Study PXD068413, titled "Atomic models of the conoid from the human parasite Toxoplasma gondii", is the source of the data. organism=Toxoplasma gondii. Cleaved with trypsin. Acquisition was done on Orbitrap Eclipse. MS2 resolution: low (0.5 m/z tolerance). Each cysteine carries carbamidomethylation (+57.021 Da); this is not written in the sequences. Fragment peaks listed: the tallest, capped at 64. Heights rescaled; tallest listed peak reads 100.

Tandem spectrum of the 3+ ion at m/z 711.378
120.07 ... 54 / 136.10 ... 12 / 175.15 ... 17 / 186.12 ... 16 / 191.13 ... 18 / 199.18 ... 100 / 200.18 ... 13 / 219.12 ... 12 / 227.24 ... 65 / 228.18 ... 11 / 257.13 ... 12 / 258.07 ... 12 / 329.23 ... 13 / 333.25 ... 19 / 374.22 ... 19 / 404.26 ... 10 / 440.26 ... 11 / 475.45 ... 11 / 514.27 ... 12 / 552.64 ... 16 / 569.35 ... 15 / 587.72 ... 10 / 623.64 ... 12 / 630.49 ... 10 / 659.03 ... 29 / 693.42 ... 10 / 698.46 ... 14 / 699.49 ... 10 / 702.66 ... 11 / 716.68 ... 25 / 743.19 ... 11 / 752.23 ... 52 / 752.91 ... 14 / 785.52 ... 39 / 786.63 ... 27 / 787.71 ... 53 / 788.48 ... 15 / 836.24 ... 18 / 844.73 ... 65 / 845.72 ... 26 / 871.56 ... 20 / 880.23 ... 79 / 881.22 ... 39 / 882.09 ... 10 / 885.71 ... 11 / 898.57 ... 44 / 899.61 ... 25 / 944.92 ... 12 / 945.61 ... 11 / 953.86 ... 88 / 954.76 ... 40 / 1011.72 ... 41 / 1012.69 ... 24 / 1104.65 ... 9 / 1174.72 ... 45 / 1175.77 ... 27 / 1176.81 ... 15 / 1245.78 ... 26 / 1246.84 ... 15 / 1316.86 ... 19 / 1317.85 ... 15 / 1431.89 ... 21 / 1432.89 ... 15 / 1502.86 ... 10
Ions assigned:
120.07	immonium F
136.10	immonium Y
175.15	y1
199.18	a2
227.24	b2
374.22	b3
440.26	y3
569.35	y4
623.64	y10 2+
630.49	b6
659.03	y11 2+
698.46	y5
716.68	y12 2+
743.19	y13-H2O 2+
752.23	y13 2+
785.52	y6
787.71	y14 2+
844.73	y15 2+
880.23	y16 2+
898.57	y7
899.61	y7 13C
953.86	y17 2+
1011.72	y8
1012.69	y8 13C
1104.65	b11-NH3
1174.72	y9
1175.77	y9 13C
1245.78	y10
1246.84	y10 13C
1316.86	y11
1317.85	y11 13C
1431.89	y12
1432.89	y12 13C
1502.86	y13
Peptide candidates:
1. LLFANAADAAYLLSEEHKR - confident
Modified residues: none
Formula: C96H150N26O29
Cleavages seen: 16 of 18
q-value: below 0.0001
Source protein: Transmembrane protein (TGME49_226710, S8F0Z6)
Organism: Toxoplasma gondii